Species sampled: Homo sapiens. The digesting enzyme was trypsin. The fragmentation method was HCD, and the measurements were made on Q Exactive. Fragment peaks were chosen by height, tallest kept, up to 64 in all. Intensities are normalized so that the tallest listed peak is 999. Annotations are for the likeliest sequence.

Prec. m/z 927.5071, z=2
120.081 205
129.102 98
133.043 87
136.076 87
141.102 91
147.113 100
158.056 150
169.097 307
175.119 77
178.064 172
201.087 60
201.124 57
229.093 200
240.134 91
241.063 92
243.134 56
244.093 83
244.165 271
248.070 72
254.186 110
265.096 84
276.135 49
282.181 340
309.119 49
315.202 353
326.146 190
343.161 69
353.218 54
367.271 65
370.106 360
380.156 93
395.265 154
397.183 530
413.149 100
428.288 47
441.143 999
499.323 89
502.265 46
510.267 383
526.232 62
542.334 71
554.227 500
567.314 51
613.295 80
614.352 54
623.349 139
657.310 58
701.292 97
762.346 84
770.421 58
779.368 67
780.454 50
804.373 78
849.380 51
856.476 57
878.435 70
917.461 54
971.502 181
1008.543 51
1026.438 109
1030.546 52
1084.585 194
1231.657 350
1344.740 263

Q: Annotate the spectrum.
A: 147.113 -> y1 +K | 244.165 -> y2 +P | 315.202 -> y3 +A | 428.288 -> y4 +I | 499.323 -> y5 +A | 614.352 -> y6 +D | 856.476 -> y8 +EL | 971.502 -> y9 +D | 1084.585 -> y10 +I | 1231.657 -> y11 +F | 1344.740 -> y12 +I | 158.056 -> b1 +(carb)-N | 229.093 -> b2 +A | 326.146 -> b3 +P | 397.183 -> b4 +A | 510.267 -> b5 +I | 623.349 -> b6 +I | 770.421 -> b7 +F | 129.102 -> y1-H2O | 309.119 -> b3-NH3 | 380.156 -> b4-NH3 | 141.102 -> int. AP-CO | 169.097 -> int. AP | 240.134 -> int. APA | 243.134 -> int. EL | 282.181 -> int. PAI | 353.218 -> int. APAI | 395.265 -> int. PAII | 542.334 -> int. PAIIF | 120.081 -> F immonium

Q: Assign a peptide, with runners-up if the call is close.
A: (carb)-NAPAIIFIDELDAIAPK
Estimated confidence: 90%

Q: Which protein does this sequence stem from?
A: Transitional endoplasmic reticulum ATPase (VCP, P55072), residues 296 to 312.

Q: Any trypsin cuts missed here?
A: No.

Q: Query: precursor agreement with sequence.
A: The m/z should be 927.5040 in theory, so the error is +3.3 ppm.

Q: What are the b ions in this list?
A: b1, b2, b3, b4, b5, b6 and b7.